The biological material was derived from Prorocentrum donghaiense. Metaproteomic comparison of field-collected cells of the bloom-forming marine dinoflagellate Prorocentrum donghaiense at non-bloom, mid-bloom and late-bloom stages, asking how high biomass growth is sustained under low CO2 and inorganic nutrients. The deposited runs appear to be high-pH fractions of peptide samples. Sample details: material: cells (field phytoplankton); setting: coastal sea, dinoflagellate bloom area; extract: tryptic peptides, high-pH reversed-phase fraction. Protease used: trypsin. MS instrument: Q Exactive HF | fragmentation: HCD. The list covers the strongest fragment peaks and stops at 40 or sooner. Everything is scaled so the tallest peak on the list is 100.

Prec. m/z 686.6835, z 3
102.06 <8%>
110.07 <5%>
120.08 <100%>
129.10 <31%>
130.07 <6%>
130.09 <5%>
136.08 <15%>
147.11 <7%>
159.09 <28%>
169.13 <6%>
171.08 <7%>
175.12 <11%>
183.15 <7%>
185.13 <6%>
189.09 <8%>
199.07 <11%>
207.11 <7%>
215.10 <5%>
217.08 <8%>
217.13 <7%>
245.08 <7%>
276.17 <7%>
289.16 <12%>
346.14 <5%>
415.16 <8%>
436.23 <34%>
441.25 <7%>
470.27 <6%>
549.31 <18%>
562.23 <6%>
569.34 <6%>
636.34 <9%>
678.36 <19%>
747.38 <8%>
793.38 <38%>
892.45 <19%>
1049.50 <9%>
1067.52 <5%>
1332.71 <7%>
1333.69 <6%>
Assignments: a1 102.06, F immonium 120.08, y1 175.12, a2 189.09, b2-H2O 199.07, int(VD) 215.10, b2 217.08, int(DE) 245.08, int(FK) 276.17, y3 289.16, b3-H2O 346.14, y4 436.23, int(FKPP) 470.27, y5 549.31, y6 678.36, y7 793.38, y8 892.45, b9-H2O 1049.50, b9 1067.52, y12 1332.71
Best match: ESFSFKPPFVVDEIFGGR [very high, 99%]
PTMs: none; Elemental formula: C98H140N22O27; Precursor error: +1.4 ppm; Bonds covered: 10 of 17; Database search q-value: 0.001; Measured neutral mass: 2057.029 Da; Order taken from the database: E1-S2, F3-K6, P7-F9